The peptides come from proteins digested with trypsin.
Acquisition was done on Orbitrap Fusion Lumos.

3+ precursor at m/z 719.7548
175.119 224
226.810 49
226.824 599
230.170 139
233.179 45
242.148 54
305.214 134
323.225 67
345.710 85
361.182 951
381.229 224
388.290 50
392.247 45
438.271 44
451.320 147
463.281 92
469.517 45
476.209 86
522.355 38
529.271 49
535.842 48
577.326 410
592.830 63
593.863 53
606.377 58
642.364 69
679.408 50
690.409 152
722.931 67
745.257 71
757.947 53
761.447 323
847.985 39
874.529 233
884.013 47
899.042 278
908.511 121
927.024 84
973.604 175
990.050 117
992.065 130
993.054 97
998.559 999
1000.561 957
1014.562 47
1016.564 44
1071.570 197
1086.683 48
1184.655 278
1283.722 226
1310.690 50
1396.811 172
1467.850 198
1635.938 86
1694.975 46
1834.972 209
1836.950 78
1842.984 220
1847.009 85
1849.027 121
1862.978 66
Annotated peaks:
175.119,y1 +R
361.182,y3 +GE
476.209,y4 +D
908.511,y5 +K[+304.2071]
1071.570,y6 +Y
1184.655,y7 +L
592.830,y7 2+
1283.722,y8 +V
642.364,y8 2+
1396.811,y9 +L
1467.850,y10 +A
1694.975,y12 +NI
847.985,y12 2+
392.247,b1 +[+304.2071]-S
463.281,b2 +A
577.326,b3 +N
690.409,b4 +I
761.447,b5 +A
874.529,b6 +L
973.604,b7 +V
1086.683,b8 +L
899.042,b11 2+ +YK[+304.2071]D
992.065,b13 2+ +GE
305.214,whole tag
Candidate peptides:
1) [+304.2071]-SANIALVLYK[+304.2071]DGER (prob. 0.99)
Mods: a TMTpro tag on the N-terminus and a TMTpro tag on K10 | Elemental formula: C84[13C]14H163N21[15N]4O28 | Mass error: -1.1 ppm | Share of listed intensity explained: 47% | Cleavages seen: 12 of 13 | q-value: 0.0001